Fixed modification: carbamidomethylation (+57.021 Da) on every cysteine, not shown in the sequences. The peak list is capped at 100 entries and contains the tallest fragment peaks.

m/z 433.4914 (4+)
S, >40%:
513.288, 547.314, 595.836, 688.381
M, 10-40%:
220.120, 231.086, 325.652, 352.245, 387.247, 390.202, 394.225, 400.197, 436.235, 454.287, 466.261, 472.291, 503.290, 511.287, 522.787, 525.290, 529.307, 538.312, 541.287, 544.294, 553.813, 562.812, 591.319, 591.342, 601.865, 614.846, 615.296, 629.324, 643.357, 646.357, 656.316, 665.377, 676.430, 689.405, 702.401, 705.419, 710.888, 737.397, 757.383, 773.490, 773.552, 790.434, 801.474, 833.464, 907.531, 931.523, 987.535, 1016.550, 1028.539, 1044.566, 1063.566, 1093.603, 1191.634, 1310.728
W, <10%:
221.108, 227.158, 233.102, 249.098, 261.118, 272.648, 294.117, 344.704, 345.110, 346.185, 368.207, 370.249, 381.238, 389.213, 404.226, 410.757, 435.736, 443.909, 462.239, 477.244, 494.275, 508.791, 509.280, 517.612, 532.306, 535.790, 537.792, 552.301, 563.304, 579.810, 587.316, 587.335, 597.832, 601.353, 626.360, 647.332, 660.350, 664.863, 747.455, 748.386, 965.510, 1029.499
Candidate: FKQHPTVRPHLEGGK, 0.90
Molecular formula: C78H123N25O20
Theoretical neutral mass: 1729.9376 Da
Precursor mass error: -0.7 ppm
Bond coverage: 6 of 14
From protein: Electron transfer flavoprotein-ubiquinone oxidoreductase (fzeA, A0A0H3C7Z9)
Position in protein: 285-299
Observed mass: 1729.936 Da
Annotation:
m/z 390.202: y4
m/z 503.290: y5
m/z 737.397: y7
m/z 1093.603: y10
m/z 547.314: y10^2+
m/z 595.836: y11^2+
m/z 404.226: b3
m/z 541.287: b4
m/z 614.846: b10^2+
m/z 538.312: y10-18^2+
m/z 587.316: y11-17^2+
m/z 537.792: b9-17^2+
m/z 394.225: int KQH

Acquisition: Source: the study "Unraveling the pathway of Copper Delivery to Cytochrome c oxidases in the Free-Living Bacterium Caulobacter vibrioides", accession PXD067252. Sample species: Caulobacter vibrioides NA1000. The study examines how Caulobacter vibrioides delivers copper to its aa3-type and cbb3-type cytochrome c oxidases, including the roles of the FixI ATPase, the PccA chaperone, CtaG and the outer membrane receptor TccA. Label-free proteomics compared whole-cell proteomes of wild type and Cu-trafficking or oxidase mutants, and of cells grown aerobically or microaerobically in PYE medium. Conditions of this sample: strain: NA1000; material: whole cells. Digestion enzyme: trypsin. Analysis was carried out on timsTOF Pro.